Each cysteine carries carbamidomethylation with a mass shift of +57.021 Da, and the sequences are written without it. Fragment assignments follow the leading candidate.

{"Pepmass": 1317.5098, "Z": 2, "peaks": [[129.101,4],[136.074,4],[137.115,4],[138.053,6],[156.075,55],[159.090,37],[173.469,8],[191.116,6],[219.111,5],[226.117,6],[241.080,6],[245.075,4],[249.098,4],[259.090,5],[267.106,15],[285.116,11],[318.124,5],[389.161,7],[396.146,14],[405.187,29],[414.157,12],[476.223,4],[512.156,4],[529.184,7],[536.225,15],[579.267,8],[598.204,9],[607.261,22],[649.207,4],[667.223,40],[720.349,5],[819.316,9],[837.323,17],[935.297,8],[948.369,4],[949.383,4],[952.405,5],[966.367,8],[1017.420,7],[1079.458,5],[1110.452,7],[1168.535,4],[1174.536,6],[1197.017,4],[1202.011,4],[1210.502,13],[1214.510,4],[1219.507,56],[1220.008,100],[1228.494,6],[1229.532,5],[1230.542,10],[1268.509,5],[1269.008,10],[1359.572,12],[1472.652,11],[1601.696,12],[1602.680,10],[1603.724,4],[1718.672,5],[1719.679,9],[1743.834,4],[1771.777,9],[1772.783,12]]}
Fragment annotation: 156.075 = y1 +H | 285.116 = y2 +E | 414.157 = y3 +E | 529.184 = y4 +D | 219.111 = b2 +AF | 405.187 = b3 +W | 536.225 = b4 +M | 607.261 = b5 +A | 720.349 = b6 +I | 1230.542 = b11 | 1359.572 = b12 +E | 1472.652 = b13 +I | 1601.696 = b14 +E | 1771.777 = b16 +GL | 267.106 = y2-H2O | 396.146 = y3-H2O | 598.204 = y5-H3PO4 | 935.297 = y8-H3PO4 | 191.116 = a2 | 579.267 = a5 | 1743.834 = a16 | 1268.509 = parent-H3PO4^2 | 241.080 = internal EE-H2O | 245.075 = internal DE | 259.090 = internal EE | 318.124 = internal WM | 389.161 = internal WMA | 159.090 = imm. W | 1269.008 = parent-H3PO4^2 iso1 | 1602.680 = b14 iso1 | 1772.783 = b16 iso1
Suggested sequence: AFWMAIGGDR[Label:13C(6)15N(4)]DEIEGLS[Phospho]S[Phospho]DEEH
Certainty: near certain, 99%
Other candidates: n/a
Modifications: a heavy SILAC label on R10, phosphorylation on S17 and phosphorylation on S18
Molecular formula: C99[13C]6H156N24[15N]4O45P2S
Matched intensity: 50%
Bonds covered: 14 of 21
Taxon: Homo sapiens
Observed mass: 2633.005 Da

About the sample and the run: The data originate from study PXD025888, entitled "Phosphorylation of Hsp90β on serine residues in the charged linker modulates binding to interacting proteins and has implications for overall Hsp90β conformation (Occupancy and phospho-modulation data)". Sample from Homo sapiens. Run on Orbitrap Fusion.